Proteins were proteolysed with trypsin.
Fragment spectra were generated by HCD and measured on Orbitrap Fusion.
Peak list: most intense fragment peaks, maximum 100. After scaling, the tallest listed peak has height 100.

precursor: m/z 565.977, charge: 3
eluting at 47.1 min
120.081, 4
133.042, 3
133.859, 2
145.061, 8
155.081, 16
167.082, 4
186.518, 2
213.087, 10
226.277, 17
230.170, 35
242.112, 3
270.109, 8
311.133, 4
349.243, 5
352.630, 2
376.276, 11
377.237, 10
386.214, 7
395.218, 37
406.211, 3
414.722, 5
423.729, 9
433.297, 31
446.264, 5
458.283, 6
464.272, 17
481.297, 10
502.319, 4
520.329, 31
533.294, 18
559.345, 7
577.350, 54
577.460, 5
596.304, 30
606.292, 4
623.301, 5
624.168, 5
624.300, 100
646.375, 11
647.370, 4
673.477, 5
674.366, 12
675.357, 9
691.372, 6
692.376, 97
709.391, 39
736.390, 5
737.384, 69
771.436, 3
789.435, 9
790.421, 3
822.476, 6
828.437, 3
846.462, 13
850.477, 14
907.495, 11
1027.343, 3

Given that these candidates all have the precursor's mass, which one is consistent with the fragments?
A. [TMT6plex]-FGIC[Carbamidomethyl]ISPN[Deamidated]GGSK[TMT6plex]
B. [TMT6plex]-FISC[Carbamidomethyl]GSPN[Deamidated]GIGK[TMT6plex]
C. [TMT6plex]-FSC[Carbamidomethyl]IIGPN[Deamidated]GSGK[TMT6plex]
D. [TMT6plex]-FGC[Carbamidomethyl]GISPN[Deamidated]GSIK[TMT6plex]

Answer: C

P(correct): 99%
Assigned peaks: 376.276 is y1; 433.297 is y2; 520.329 is y3; 577.350 is y4; 692.376 is y5; 789.435 is y6; 395.218 is y6++; 846.462 is y7; 423.729 is y7++; 377.237 is b1; 464.272 is b2; 624.300 is b3; 737.384 is b4; 850.477 is b5; 907.495 is b6; 502.319 is y3-H2O; 559.345 is y4-H2O; 674.366 is y5-H2O; 675.357 is y5-NH3; 386.214 is y6-H2O++; 828.437 is y7-H2O; 414.722 is y7-H2O++; 446.264 is b2-H2O; 606.292 is b3-H2O; 349.243 is a1; 596.304 is a3; 709.391 is a4; 822.476 is a5; 145.061 is internal GS; 155.081 is internal GP; 213.087 is internal PN[Deamidated]; 270.109 is internal GPN[Deamidated]; 120.081 is F immonium; 133.042 is C(cam) immonium; 230.170 is tag ion